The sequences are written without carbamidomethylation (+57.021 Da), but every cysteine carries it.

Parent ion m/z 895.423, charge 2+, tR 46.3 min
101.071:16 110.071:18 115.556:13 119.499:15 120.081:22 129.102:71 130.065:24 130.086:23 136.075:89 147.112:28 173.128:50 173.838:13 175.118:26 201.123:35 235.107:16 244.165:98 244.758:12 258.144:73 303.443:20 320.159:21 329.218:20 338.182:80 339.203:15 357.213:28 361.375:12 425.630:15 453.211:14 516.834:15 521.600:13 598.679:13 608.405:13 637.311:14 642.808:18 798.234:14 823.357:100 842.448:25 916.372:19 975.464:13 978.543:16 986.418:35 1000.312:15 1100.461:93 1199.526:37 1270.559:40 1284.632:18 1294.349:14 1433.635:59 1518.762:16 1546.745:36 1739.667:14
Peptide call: SIGVYAVNYPASDDYR (confidence 99%)
Mods: none; Calculated monoisotopic mass: 1788.8319 Da; Intensity explained: 55%; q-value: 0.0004; Organism: Mycobacterium tuberculosis; Order taken from the database: S1-I2, P10-D13
Peak assignments:
823.357  y7
1100.461  y9
136.075  immonium Y
338.182  y2
258.144  b3
1433.635  y12
173.128  a2
1270.559  y11
1199.526  y10
986.418  y8
201.123  b2
357.213  b4
175.118  y1
320.159  GVY internal
329.218  a4
235.107  YA internal
339.203  b4-H2O
453.211  y3

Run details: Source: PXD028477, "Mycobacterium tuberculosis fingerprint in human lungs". Organisms in this study: Homo sapiens and Mycobacterium tuberculosis H37Rv. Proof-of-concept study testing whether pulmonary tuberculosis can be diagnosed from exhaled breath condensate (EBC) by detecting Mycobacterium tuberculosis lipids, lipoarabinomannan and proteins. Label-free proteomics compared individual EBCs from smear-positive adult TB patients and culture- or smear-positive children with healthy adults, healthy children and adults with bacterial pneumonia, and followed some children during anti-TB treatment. Experimental condition: material: exhaled breath condensate; extract: total protein, trypsin digest. The proteins underwent trypsin digestion. Run on Q Exactive HF-X.